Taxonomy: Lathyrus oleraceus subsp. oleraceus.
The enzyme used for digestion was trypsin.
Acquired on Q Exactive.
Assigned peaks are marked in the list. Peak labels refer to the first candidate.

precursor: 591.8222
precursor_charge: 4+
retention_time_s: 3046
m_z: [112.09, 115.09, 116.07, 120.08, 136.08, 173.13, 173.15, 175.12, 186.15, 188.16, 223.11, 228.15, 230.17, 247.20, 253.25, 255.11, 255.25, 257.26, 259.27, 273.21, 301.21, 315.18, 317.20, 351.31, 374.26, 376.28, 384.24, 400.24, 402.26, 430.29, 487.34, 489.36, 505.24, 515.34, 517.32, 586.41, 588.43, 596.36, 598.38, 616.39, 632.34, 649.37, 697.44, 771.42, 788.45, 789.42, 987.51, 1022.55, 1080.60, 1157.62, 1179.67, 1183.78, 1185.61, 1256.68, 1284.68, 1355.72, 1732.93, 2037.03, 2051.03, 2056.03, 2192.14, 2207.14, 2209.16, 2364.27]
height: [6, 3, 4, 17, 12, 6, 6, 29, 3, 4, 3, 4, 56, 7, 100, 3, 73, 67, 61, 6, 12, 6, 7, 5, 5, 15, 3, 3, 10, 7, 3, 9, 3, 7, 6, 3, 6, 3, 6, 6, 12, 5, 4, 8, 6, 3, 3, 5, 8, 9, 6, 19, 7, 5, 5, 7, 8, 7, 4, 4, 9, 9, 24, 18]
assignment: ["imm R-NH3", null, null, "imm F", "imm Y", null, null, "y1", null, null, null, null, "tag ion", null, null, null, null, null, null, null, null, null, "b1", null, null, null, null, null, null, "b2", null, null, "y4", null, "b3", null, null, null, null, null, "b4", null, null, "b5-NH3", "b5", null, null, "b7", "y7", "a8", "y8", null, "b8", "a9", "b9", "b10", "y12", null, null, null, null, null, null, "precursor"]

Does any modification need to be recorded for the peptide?
Yes, list a TMT 6/10/11-plex tag on the N-terminus and a TMT 6/10/11-plex tag on K12.

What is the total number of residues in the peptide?
Number of residues: 16.

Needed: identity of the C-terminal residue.
Arginine [R].

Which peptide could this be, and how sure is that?
(+229.16)-SLSDRFSYVAFK(+229.16)TNDR - 99%

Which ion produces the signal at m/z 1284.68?
The identity of the m/z 1284.68 peak is b9: the first 9 residues (SLSDRFSYV), charge 1+.

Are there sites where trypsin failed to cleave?
The count is 2, after R5 and K12.

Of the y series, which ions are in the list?
y1, y4, y7, y8 and y12.